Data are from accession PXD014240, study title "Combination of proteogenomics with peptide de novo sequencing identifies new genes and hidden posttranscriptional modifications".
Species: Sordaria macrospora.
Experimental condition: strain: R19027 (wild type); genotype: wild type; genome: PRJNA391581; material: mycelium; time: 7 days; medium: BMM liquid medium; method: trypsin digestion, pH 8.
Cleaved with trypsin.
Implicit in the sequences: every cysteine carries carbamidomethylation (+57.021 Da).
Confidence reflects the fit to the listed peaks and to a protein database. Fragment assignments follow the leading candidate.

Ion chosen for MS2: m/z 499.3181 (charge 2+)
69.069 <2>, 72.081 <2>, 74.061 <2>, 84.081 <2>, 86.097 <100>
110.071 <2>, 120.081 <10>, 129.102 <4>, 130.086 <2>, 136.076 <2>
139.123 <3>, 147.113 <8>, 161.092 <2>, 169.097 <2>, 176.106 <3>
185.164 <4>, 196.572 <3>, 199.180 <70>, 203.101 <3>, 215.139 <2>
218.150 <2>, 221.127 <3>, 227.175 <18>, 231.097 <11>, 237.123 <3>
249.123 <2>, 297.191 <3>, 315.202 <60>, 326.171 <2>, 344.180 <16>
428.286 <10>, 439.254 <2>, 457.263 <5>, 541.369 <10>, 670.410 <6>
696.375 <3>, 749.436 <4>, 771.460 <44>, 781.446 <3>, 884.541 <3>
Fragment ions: 147.113 (y1); 218.150 (y2); 315.202 (y3); 428.286 (y4); 541.369 (y5); 670.410 (y6); 771.460 (y7); 884.541 (y8); 227.175 (b2); 457.263 (b4); 129.102 (y1-H2O); 130.086 (y1-NH3); 297.191 (y3-H2O); 439.254 (b4-H2O); 199.180 (a2); 169.097 (internal PA); 203.101 (internal TE-CO); 215.139 (internal IT); 231.097 (internal TE); 326.171 (internal ITE-H2O); 344.180 (internal ITE); 74.061 (Imm-T); 84.081 (Imm-K-NH3); 86.097 (Imm-L/I)
Peptide: IITEILPAK
Certainty: 99%
PTMs: none | Molecular formula: C47H84N10O13 | Calculated monoisotopic mass: 996.6219 Da | Error: -0.3 ppm | Matched intensity: 89% | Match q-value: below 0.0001 | Protein match: peptide-methionine (S)-S-oxide reductase (SMACR_09082, A0A8S8ZER9) | Species: Sordaria macrospora